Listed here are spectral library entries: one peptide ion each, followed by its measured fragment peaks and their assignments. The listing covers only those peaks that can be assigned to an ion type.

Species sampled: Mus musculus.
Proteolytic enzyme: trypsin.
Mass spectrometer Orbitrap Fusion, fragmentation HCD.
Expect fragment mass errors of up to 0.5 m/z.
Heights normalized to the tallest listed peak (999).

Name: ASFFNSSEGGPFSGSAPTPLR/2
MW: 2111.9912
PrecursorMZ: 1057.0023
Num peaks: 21
120.22 233 imm F
175.12 368 y1
288.16 407 y2 or b3-H2O
306.14 525 b3
385.25 502 y3
486.48 278 y4
583.38 905 y5
584.41 209 y5 M+1
654.32 423 b6 or y6
741.43 279 y7
780.41 230 y8-H2O
798.52 641 y8
799.51 283 y8 M+1
885.49 522 y9
1129.55 669 y11
1130.63 545 y11 M+1
1186.70 507 y12
1243.64 999 y13
1244.67 825 y13 M+1
1372.70 360 y14
1373.73 261 y14 M+1
Posterior probability: 99%

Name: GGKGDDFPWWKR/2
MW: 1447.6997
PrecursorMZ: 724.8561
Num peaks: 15
175.07 695 y1
300.21 234 b4
303.16 209 y2
415.21 305 b5
489.36 241 y3
530.24 295 b6
675.50 650 y4
716.17 881 p-H2O^2
772.49 999 y5
919.49 814 y6
920.49 554 y6 M+1
1034.53 309 y7
1149.58 222 y8
1206.60 888 y9
1207.52 487 y9 M+1
Posterior probability: 99%

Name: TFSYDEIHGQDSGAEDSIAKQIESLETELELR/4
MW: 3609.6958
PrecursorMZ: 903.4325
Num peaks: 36
120.20 63 imm F
136.11 90 imm Y
175.18 74 y1
221.18 856 a2
249.13 245 b2
288.24 84 y2
318.12 49 b3-H2O
336.23 58 b3
417.24 65 y3
530.42 106 y4
659.43 80 y5
760.45 195 y6
761.55 90 y6 M+1
794.56 81 y13^2
889.49 234 y7
890.53 146 y7 M+1
899.35 128 p-H2O^4
919.20 107 y25^3
957.04 90 y26^3
1002.64 96 y8
1038.44 154 y28^3
1051.84 96 y18^2
1089.62 150 y9
1092.92 280 y29^3
1121.71 999 y30^3
1159.76 107 y21^2
1170.88 94 y31^3
1217.25 67 y22^2
1218.53 156 y10
1219.61 77 y10 M+1
1262.04 85 b23^2
1296.28 71 b24-H2O^2
1305.34 79 b24^2
1309.83 141 y24^2
1331.64 68 y11
1332.71 65 y11 M+1
Posterior probability: 99%

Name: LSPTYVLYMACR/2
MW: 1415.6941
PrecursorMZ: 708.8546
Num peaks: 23
136.08 336 imm Y
173.04 203 a2
201.14 183 b2
278.16 74 y2
349.22 134 y3
480.23 254 y4
544.32 64 b5-H2O
608.72 287 y10^2
643.29 742 y5
644.25 287 y5 M+1
739.30 77 y6-NH3
756.40 999 y6
757.34 445 y6 M+1
855.44 773 y7
856.40 395 y7 M+1
1018.51 925 y8
1019.53 558 y8 M+1
1119.51 483 y9
1120.55 369 y9 M+1
1216.59 424 y10
1217.59 293 y10 M+1
1303.69 72 y11
1304.62 65 y11 M+1
Posterior probability: 99%